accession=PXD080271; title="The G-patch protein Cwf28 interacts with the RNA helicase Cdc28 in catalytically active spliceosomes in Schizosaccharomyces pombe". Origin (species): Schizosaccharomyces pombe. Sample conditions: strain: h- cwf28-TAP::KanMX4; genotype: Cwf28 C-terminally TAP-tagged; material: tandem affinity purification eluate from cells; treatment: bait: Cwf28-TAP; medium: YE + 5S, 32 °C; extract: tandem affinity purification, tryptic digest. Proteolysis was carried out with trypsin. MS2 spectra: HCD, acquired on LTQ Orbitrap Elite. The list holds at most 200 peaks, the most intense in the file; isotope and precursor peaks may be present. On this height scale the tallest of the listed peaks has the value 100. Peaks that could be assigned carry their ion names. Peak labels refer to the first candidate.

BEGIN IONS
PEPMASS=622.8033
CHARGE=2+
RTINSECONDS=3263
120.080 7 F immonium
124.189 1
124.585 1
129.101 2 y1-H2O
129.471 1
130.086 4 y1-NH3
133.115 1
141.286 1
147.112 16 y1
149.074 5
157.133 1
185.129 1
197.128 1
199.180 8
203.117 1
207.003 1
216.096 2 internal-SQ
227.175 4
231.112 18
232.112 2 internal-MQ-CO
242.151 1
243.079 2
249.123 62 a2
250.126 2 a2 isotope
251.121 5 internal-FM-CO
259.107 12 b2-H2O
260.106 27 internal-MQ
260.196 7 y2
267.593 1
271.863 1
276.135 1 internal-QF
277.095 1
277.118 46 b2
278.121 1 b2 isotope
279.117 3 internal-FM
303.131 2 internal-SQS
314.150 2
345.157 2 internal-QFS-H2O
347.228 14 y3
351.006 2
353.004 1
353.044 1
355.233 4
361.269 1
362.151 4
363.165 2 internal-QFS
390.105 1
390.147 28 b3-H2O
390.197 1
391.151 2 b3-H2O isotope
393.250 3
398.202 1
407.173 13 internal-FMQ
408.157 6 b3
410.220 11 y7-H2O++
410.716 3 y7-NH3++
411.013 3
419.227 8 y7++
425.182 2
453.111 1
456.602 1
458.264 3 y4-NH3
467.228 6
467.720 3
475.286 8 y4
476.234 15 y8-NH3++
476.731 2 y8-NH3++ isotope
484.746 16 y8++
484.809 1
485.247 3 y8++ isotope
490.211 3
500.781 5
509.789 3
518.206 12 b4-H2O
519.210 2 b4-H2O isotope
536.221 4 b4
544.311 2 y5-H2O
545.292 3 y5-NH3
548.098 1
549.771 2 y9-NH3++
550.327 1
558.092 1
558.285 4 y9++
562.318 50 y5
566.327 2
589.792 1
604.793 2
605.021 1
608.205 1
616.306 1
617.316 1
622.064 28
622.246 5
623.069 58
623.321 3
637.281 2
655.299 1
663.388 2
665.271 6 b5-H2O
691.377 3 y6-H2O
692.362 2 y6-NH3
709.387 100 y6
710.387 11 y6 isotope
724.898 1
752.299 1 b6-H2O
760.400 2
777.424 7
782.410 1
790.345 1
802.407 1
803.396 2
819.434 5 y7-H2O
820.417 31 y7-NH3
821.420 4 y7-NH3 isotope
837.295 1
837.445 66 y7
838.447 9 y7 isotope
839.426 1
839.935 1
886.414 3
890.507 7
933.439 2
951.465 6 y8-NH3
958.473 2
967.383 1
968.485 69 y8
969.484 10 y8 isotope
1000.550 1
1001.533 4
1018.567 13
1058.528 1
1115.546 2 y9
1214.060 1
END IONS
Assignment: EFMQFSQSLK
Assignment confidence: 99%
Molecular formula: C56H85N13O17S
From protein: Ataxin-2 homolog (ath1, Q9USW1)
Protein's organism: Schizosaccharomyces pombe
Precursor neutral mass: 1243.592 Da
Probable co-eluting peptide: LIQINNGVFVK (2+), giving 227.175 [b2]; 355.233 [b3]; 393.250 [y3]; 777.424 [y7]; 890.507 [y8]; 1018.567 [y9]